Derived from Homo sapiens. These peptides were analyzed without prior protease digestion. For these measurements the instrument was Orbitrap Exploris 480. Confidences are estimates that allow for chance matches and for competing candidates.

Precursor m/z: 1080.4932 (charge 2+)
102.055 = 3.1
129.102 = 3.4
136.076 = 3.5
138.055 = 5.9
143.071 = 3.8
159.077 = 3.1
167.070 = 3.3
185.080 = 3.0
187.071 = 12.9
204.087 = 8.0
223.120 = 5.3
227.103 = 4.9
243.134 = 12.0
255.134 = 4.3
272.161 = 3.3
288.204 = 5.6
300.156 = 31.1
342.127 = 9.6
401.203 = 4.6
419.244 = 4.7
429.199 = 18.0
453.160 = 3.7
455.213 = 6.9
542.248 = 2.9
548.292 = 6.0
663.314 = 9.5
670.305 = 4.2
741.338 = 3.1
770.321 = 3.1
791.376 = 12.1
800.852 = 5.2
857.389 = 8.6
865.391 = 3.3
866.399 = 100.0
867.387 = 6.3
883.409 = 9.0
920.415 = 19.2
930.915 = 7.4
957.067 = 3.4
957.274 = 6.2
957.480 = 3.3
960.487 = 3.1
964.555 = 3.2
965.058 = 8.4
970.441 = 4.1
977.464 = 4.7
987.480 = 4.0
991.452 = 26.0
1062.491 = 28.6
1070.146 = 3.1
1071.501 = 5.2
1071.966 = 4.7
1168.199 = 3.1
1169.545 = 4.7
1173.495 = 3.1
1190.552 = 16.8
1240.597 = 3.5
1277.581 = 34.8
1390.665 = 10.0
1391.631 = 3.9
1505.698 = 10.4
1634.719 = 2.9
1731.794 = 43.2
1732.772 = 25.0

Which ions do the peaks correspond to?
288.20 (y2); 419.24 (y3); 548.29 (y4); 663.31 (y5); 791.38 (y6); 920.42 (y7); 991.45 (y8); 1062.49 (y9); 1190.55 (y10); 1277.58 (y11); 1390.67 (y12); 1505.70 (y13); 1634.72 (y14); 1731.79 (y15); 866.40 (y15++); 930.92 (y16++); 187.07 (b2); 300.16 (b3); 429.20 (b4); 770.32 (b7); 883.41 (b8); 970.44 (b9); 1169.55 (b11); 857.39 (y15-H2O++); 865.39 (b8-H2O); 159.08 (a2); 272.16 (a3); 401.20 (a4); 1071.50 (precursor-H2O++); 227.10 (internal EP); 243.13 (internal LE); 455.21 (internal PEDL); 542.25 (internal PEDLS); 670.31 (internal PEDLSQ); 102.06 (immonium E)

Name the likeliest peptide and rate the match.
DALEPEDLSQAAEQDEMRL
ID confidence: 0.99